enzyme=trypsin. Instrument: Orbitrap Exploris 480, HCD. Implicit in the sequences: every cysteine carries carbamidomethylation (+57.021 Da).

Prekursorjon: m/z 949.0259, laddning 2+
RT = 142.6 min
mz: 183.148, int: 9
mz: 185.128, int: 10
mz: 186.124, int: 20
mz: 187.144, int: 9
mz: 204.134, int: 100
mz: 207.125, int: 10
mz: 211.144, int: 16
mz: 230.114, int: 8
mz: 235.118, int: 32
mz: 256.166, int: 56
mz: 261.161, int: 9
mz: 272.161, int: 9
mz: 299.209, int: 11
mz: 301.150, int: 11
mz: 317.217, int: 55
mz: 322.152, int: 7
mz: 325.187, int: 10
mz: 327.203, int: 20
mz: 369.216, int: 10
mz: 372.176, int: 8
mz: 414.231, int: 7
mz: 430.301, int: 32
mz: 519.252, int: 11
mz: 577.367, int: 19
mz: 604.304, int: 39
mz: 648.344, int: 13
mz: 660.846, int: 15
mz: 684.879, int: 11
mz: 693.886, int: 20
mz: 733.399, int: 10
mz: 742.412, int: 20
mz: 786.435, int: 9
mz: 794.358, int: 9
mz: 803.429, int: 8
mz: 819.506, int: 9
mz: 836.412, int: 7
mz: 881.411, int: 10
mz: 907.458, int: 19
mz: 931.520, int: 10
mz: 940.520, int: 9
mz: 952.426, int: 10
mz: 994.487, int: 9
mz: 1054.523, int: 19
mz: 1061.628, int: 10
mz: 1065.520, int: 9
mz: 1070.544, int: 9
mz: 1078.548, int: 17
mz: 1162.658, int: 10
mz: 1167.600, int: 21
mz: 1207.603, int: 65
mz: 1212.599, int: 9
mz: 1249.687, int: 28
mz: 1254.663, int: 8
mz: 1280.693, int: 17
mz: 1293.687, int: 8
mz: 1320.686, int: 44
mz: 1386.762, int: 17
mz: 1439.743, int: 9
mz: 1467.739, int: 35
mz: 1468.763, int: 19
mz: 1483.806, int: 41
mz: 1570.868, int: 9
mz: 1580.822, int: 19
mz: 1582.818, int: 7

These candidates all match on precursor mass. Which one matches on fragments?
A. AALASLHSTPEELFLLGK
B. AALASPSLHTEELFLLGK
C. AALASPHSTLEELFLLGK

AALASPHSTLEELFLLGK, candidate C. Match counts for b and y ions: 18 for A, 20 for B and 25 for C.

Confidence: near certain, 99%
Peak identities: internal-AL (185.128), y2-H2O (186.124), y2 (204.134), internal-PH-CO (207.125), internal-PH (235.118), b3 (256.166), internal-LF (261.161), internal-LAS (272.161), y3-H2O (299.209), y3 (317.217), internal-SPH (322.152), b4 (327.203), internal-LASP (369.216), internal-LEE (372.176), b5 (414.231), y4 (430.301), y5 (577.367), b12²⁺ (604.304), b7 (648.344), b13²⁺ (660.846), y12-H2O²⁺ (684.879), y12²⁺ (693.886), y13-H2O²⁺ (733.399), y13²⁺ (742.412), y7 (819.506), b9 (836.412), y8-NH3 (931.520), parent-NH3²⁺ (940.520), y9 (1061.628), b11 (1078.548), y10 (1162.658), b12 (1207.603), y11 (1249.687), b13 (1320.686), y12 (1386.762), a14 (1439.743), b14 (1467.739), y13 (1483.806), y14 (1570.868), b15 (1580.822)